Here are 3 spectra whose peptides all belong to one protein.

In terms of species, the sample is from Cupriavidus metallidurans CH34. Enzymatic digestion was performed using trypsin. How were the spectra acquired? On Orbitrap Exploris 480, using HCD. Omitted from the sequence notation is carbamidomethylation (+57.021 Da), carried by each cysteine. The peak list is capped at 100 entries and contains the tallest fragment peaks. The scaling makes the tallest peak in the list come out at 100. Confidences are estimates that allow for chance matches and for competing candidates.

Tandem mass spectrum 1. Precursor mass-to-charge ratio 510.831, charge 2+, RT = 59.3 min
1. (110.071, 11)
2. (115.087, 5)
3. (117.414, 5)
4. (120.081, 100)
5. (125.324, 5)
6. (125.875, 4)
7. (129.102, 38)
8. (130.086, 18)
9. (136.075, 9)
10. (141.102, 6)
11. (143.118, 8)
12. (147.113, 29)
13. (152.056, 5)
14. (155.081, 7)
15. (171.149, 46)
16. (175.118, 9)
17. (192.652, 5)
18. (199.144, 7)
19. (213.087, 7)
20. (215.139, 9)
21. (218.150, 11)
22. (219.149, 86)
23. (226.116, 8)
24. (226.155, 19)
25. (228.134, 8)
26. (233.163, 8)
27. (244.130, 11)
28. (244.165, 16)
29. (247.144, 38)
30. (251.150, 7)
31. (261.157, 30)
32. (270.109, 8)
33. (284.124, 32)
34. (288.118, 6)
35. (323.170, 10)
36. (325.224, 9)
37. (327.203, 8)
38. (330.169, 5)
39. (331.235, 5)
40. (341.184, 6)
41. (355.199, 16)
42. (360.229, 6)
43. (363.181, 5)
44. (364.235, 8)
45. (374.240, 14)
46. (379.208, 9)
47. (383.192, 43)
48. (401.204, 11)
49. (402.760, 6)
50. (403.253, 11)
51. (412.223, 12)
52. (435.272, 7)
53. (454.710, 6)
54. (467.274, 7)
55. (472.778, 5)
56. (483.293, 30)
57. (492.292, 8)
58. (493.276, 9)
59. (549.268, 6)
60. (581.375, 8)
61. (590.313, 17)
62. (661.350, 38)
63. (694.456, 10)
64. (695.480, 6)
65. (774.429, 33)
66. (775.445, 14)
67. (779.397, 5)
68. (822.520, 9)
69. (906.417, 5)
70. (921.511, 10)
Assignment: VVQIHLLAK, 0.99
Fragment assignments: {"171.149": "a2", "129.102": "y1-H2O", "147.113": "y1", "130.086": "y1-NH3", "110.071": "H immonium", "403.253": "y7-NH3++", "218.150": "y2", "694.456": "y6", "822.520": "y7", "327.203": "b3", "581.375": "y5", "199.144": "b2", "331.235": "y3"}
Probably mixed in: VFLASEINK (2+, m/z 510.79): b2 247.144, y2 261.157, b3 360.229, y3 374.240, y5 590.313, y6 661.350, y8 921.511

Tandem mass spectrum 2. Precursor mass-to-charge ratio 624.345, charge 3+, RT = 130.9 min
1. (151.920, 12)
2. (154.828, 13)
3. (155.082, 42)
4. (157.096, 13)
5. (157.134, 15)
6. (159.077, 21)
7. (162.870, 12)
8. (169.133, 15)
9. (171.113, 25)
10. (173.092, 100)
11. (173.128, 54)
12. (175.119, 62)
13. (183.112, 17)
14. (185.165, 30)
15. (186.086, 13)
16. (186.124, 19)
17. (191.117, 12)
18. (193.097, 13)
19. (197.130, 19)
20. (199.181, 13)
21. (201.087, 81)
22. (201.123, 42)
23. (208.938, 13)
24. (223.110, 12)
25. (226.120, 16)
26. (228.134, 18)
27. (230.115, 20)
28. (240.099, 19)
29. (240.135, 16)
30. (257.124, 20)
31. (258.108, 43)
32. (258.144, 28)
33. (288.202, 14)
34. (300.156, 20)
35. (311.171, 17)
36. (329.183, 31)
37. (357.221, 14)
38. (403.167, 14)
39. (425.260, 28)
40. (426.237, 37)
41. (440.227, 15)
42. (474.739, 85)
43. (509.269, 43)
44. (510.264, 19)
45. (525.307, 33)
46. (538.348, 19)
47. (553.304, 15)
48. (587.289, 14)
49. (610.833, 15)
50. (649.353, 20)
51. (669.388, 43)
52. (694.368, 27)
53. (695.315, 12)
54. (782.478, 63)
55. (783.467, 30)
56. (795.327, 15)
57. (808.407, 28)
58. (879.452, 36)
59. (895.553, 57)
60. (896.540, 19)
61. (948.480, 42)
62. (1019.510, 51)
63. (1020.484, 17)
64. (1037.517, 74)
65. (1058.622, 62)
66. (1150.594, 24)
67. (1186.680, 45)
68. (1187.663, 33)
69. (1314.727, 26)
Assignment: AEGVTVQQYLLMLHIR, 0.99
Fragment assignments: {"173.092": "a2", "201.087": "b2", "782.478": "y6", "1058.622": "y8", "175.119": "y1", "895.553": "y7", "1186.680": "y9", "669.388": "y5", "258.108": "b3", "329.183": "internal-TVQ", "258.144": "internal-GVT", "425.260": "y3", "1314.727": "y10", "649.353": "y10-NH3++", "230.115": "a3", "240.099": "b3-H2O", "538.348": "y4", "311.171": "internal-TVQ-H2O", "240.135": "internal-GVT-H2O", "288.202": "y2"}

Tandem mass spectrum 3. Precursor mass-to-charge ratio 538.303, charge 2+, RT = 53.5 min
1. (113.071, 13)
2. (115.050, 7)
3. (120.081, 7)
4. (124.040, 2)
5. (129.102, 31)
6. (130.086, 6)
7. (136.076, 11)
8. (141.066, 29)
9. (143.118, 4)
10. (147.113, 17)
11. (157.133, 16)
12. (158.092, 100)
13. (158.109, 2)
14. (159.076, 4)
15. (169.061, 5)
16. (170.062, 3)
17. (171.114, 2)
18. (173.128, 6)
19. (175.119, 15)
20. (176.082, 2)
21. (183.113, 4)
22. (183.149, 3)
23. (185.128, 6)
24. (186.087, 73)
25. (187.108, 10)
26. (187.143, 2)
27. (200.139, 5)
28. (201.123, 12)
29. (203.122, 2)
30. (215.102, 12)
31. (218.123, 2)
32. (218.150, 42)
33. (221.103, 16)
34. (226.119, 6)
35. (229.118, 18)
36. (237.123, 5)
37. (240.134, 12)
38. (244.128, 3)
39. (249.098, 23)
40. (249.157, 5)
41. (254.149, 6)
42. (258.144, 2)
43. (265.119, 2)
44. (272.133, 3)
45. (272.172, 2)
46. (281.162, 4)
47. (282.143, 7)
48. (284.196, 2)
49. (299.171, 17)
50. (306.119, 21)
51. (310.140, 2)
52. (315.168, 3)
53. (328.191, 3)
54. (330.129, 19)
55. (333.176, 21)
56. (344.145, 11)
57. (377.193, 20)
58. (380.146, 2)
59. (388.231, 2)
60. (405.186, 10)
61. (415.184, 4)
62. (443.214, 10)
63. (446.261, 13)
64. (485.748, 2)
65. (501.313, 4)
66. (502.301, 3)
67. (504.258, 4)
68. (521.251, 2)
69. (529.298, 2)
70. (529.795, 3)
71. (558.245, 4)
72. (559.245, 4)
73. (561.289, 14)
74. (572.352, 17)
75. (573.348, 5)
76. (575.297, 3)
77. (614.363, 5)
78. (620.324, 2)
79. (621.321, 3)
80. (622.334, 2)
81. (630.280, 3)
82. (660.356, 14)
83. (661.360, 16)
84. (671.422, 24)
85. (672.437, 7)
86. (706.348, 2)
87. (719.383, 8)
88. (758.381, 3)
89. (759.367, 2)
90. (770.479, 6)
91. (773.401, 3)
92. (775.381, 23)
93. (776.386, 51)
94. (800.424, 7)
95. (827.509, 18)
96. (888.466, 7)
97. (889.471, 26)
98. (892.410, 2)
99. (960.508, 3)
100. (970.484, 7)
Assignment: [Gln->pyro-Glu]-QHGVVALVNR, 0.99
Fragment assignments: {"158.092": "y1-NH3", "671.422": "y6", "249.098": "b2", "306.119": "b3", "377.193": "a4", "827.509": "y8", "572.352": "y5", "221.103": "a2", "175.119": "y1", "405.186": "b4", "770.479": "y7", "501.313": "y4", "504.258": "b5", "272.133": "y2-NH3", "529.795": "prec-NH3++", "575.297": "b6", "388.231": "y3", "284.196": "internal-VAL", "529.298": "prec-H2O++"}
Probably mixed in: NAIDVDLDAK (2+, m/z 537.28): y1 147.113, b2 186.087, y2 218.150, b3 299.171, y3 333.176, y4 446.261, y5 561.289, y6 660.356, y7 775.381, y8 888.466

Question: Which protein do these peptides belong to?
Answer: Transcriptional regulator, MarR family (Rmet_3643, Q1LH61).

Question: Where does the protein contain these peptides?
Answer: AEGVTVQQYLLMLHIR (59-74), QHGVVALVNR (95-104), VVQIHLLAK (122-130).

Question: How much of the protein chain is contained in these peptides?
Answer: 35 of 169 residues; coverage 21%.